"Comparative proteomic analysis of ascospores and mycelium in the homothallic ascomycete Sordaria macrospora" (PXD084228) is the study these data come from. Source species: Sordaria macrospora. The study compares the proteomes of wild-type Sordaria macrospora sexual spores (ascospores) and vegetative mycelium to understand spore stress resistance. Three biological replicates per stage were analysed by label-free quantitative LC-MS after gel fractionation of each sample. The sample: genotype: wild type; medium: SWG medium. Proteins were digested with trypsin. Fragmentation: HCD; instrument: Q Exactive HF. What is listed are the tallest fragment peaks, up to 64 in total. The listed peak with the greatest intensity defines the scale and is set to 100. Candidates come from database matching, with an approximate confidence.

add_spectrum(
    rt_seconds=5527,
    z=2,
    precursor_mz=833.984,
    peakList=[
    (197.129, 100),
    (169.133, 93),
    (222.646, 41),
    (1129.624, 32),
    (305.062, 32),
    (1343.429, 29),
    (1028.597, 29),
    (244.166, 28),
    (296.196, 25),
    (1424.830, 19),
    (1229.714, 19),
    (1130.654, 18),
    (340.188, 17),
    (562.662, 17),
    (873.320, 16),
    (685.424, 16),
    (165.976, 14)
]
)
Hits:
1) (ac)-SIPVVTTIELQSLPK: 90%
Modified residues: acetylation on the N-terminus
Chemical formula: C76H131N17O24
Calculated mass: 1665.9553 Da
Matched intensity: 25%
Bond coverage: 5 of 14
Species: Sordaria macrospora
Measured neutral mass: 1665.953 Da
Peaks accounted for: 1028.597: y9; 244.166: y2; 296.196: int PVV; 1424.830: y13; 340.188: b3; 685.424: y6